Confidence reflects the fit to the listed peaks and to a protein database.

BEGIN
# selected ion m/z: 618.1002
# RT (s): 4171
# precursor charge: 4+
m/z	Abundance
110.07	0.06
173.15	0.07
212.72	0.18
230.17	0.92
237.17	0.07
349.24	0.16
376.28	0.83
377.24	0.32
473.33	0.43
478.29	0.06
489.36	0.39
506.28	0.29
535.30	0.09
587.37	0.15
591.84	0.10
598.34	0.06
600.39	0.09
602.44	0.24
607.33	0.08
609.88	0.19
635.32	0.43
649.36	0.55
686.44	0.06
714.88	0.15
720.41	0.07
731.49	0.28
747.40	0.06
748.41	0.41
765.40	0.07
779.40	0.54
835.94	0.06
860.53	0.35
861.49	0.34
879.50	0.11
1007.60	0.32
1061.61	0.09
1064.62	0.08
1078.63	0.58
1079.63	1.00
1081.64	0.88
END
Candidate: (tmt)-RLQEQNAIDMEIIVNPK(tmt) (very high, 99%)
PTMs: a TMT 6/10/11-plex tag on the N-terminus and a TMT 6/10/11-plex tag on K17; Chemical formula: C102[13C]8H187N27[15N]2O32S; Share of listed intensity explained: 35%; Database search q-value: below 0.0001; Measured neutral mass: 2468.372 Da; Order not fixed by the main ion series: R1-A7
Ions assigned: 376.28 = y1, 473.33 = y2, 237.17 = y2^2+, 587.37 = y3, 686.44 = y4, 535.30 = b7^2+, 591.84 = b8^2+, 649.36 = b9^2+, 714.88 = b10^2+, 779.40 = b11^2+, 835.94 = b12^2+, 230.17 = intact tag

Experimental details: Derived from Equus caballus. Sample details: strain: Warmblood; material: gluteus medius muscle; mixed groups: myofibrillar myopathy and control horses in one TMT10 set; extract: RIPA buffer protein extract, tryptic peptides. The sample was digested using trypsin. Measured on Q Exactive HF.